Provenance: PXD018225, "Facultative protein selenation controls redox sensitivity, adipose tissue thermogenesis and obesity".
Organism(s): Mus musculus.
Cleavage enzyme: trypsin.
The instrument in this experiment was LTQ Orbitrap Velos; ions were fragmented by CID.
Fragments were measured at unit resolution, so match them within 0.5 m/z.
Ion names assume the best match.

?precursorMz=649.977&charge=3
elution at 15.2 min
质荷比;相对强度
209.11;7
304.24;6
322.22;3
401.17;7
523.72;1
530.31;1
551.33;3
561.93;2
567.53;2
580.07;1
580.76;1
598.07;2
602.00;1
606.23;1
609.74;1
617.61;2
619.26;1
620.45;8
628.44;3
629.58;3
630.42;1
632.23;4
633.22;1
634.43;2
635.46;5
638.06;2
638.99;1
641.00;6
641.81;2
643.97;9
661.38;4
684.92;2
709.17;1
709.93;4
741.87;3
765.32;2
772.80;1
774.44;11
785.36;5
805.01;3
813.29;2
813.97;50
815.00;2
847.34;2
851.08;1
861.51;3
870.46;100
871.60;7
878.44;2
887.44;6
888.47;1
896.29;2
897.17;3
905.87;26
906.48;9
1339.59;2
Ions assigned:
304.24	y2
401.17	y3
661.38	y5
847.34	y7
709.93	b11^2
774.44	b12^2
887.44	b14^2
635.46	b10-H2O^2
813.97	b13-H2O^2
643.97	parent-H2O^3
Suggested sequence: (tmt)-HAIGSNEYGEMEPER (99%)
Calculated monoisotopic mass: 1946.8995 Da
Matched intensity: 30%
Bond coverage: 6 of 14
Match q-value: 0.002
Protein match: [Pyruvate dehydrogenase [acetyl-transferring]]-phosphatase 2, mitochondrial (Pdp2, Q504M2)
Protein's organism: Mus musculus
Measured neutral mass: 1946.909 Da
Residues the ladder does not order: H1-Y8, G9-E10